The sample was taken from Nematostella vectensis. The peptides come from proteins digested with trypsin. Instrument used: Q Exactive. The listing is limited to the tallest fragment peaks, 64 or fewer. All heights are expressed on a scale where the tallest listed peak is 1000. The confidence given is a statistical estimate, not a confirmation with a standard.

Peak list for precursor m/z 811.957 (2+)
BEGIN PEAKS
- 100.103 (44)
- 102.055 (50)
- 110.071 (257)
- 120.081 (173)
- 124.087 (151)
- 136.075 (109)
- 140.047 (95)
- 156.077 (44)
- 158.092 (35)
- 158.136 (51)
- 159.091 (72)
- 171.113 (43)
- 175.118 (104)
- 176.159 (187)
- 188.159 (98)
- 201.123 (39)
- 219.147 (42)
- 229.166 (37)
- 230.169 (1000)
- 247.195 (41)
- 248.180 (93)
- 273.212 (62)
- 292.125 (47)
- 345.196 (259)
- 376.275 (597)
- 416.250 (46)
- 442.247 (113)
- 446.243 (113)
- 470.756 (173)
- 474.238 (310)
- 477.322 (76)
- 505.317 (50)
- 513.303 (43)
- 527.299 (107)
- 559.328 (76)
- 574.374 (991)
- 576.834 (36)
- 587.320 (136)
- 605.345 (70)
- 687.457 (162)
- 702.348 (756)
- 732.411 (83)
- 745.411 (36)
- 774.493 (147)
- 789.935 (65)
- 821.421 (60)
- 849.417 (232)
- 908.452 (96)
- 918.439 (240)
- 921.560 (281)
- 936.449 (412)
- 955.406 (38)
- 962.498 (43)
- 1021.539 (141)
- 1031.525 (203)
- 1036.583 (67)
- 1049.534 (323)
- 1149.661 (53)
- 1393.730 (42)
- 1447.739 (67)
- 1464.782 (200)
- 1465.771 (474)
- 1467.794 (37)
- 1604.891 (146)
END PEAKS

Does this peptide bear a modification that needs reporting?
Yes, it has a TMT 6/10/11-plex tag on the N-terminus and a TMT 6/10/11-plex tag on K10.

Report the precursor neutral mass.
Neutral mass: 1621.899 Da; formula: (m/z − 1.00728) × 2.

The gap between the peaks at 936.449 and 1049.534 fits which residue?
gap=113.085; residue=leucine or isoleucine (L/I); residue mass=113.084

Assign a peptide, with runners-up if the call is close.
(tmt)-DELDFSLPTK(tmt) [very strong]

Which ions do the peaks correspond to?
ion	m/z
intact tag	230.169
y3	574.374
b4	702.348
y1	376.275
b6	936.449
b7	1049.534
b2	474.238
y6	921.560
b1	345.196
b6-H2O	918.439
b5	849.417
b7-H2O	1031.525
imm. F	120.081
y4	687.457
y5	774.493
a7	1021.539
b3	587.320
a2	446.243
a6	908.452
a3	559.328
y2	477.322
y7	1036.583
a5	821.421
y8	1149.661
imm. E	102.055
int SL	201.123